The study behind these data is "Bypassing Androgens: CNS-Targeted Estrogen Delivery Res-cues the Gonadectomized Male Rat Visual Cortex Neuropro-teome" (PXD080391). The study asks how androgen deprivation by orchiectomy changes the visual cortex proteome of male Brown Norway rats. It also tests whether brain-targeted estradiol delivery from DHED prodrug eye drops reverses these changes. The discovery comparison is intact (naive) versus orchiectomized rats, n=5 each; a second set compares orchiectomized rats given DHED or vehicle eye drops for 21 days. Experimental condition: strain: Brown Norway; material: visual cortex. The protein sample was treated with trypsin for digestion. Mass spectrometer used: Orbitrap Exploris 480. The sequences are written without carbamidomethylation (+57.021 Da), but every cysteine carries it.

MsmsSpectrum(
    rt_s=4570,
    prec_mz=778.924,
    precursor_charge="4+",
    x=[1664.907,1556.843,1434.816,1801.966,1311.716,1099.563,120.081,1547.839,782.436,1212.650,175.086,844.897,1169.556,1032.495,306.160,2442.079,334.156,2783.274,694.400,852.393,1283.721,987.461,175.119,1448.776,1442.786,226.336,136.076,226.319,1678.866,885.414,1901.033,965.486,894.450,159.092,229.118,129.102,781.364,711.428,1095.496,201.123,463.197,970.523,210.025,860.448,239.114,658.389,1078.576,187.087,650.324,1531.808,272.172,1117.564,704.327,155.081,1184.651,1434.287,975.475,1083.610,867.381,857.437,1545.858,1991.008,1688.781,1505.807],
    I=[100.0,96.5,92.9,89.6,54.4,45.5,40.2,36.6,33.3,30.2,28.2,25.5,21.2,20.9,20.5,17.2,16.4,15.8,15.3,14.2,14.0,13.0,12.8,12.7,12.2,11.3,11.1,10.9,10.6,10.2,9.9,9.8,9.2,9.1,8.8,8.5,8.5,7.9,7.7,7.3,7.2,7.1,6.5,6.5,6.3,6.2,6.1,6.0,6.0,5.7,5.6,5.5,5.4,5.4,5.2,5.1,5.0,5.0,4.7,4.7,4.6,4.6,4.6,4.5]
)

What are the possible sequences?
LDLERETIELVHTEPTNVAQLPSRVPR (very high, 99%)

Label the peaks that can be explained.
- y1, 175.12
- y2, 272.17
- y6, 711.43
- y13, 1434.82
- y14++, 782.44
- y15, 1664.91
- y16, 1801.97
- y17, 1901.03
- y25++, 1442.79
- b2, 229.12
- b7, 857.44
- b8, 970.52
- b9, 1099.56
- b10, 1212.65
- b11, 1311.72
- b12, 1448.78
- b14, 1678.87
- b17, 1991.01
- y6-NH3, 694.40
- y14-H2O, 1545.86
- b13-H2O, 1531.81
- a2, 201.12
- a10, 1184.65
- a11, 1283.72
- precursor++, 1556.84
- int. HT, 239.11
Probable second peptide in the scan: FWEVISDEHGIDPTGTYHGDSDLQLER (4+, m/z 779.86): b2 334.16, b3 463.20, y5 658.39, y7 860.45, y8 975.48, y9 1032.50, y10 1169.56, y15 1688.78, y22 2442.08, y25 2783.27